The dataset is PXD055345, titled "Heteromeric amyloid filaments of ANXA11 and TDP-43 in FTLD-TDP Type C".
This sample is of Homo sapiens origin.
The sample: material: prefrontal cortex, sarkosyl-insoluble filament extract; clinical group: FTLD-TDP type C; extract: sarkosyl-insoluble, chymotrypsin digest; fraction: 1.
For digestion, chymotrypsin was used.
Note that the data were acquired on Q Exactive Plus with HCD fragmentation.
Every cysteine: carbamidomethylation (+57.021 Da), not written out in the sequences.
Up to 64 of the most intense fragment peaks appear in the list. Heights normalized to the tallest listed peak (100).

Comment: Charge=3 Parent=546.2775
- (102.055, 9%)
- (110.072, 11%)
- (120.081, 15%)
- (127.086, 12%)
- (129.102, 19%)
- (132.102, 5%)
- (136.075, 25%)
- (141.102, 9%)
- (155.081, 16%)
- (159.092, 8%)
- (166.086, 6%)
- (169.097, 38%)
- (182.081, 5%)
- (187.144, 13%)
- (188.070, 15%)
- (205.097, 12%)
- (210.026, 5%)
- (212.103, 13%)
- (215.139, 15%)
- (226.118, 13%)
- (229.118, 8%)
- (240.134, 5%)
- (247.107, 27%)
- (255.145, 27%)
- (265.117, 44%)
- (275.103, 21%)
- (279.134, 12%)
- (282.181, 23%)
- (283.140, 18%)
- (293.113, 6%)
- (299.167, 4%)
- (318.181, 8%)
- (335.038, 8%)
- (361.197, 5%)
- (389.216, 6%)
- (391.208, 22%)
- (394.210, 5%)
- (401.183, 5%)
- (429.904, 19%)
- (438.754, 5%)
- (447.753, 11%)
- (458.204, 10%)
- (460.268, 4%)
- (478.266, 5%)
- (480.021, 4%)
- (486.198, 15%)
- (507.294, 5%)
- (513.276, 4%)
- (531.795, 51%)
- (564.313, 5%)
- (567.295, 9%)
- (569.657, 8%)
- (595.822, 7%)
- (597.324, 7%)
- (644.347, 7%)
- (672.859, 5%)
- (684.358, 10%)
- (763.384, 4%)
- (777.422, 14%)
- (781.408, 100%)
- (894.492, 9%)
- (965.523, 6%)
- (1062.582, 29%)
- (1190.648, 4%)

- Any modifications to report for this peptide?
  Negative.

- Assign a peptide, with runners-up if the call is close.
  EYGPGAPALPSHVRW (99%)

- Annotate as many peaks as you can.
  y1 +W = 205.097 | y2 +R = 361.197 | y3 +V = 460.268 | y4 +H = 597.324 | y4^2 = 299.167 | y5 +S = 684.358 | y6 +P = 781.408 | y6^2 = 391.208 | y7 +L = 894.492 | y7^2 = 447.753 | y8 +A = 965.523 | y9 +P = 1062.582 | y9^2 = 531.795 | y11 +GA = 1190.648 | y11^2 = 595.822 | y12^2 +P = 644.347 | y12^3 = 429.904 | y13^2 +G = 672.859 | b2 +EY = 293.113 | b2-18 = 275.103 | b5-18 = 486.198 | a1 = 102.055 | a2 = 265.117 | GP-28 internal = 127.086 | AP-28 internal = 141.102 | GP internal = 155.081 | AP internal = 169.097 | GPG internal = 212.103 | PGA internal = 226.118 | APA internal = 240.134 | PAL internal = 282.181 | GPGA internal = 283.140 | PGAPA internal = 394.210 | PGAPAL internal = 507.294 | immonium H = 110.072 | immonium Y = 136.075 | immonium W = 159.092